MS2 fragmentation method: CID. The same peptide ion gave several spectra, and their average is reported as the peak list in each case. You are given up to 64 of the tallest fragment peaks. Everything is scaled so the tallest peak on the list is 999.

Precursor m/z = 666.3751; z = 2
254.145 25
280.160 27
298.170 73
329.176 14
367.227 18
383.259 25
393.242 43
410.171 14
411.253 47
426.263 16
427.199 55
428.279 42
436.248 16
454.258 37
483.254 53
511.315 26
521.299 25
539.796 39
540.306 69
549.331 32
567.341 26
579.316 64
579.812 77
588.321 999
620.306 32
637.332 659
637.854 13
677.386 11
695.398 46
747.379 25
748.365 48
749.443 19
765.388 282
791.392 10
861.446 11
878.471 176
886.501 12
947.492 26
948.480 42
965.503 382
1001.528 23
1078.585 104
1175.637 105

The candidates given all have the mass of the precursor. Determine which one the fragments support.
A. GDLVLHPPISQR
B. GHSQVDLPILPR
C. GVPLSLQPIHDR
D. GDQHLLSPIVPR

GVPLSLQPIHDR (C). b and y ions matched to peaks: 2 for A, 4 for B, 17 for C and 2 for D.

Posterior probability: 0.99
Peak annotations: 427.199 [y3] | 637.332 [y5] | 765.388 [y6] | 878.471 [y7] | 965.503 [y8] | 483.254 [y8^2+] | 1078.585 [y9] | 539.796 [y9^2+] | 1175.637 [y10] | 588.321 [y10^2+] | 637.854 [y11^2+] | 254.145 [b3] | 367.227 [b4] | 454.258 [b5] | 567.341 [b6] | 695.398 [b7] | 579.316 [b11^2+] | 410.171 [y3-NH3] | 620.306 [y5-NH3] | 747.379 [y6-H2O] | 748.365 [y6-NH3] | 861.446 [y7-NH3] | 947.492 [y8-H2O] | 948.480 [y8-NH3] | 579.812 [y10-NH3^2+] | 436.248 [b5-H2O] | 549.331 [b6-H2O] | 677.386 [b7-H2O] | 426.263 [a5] | 280.160 [int. PLS-H2O] | 298.170 [int. PLS] | 329.176 [int. SLQ] | 411.253 [int. PLSL]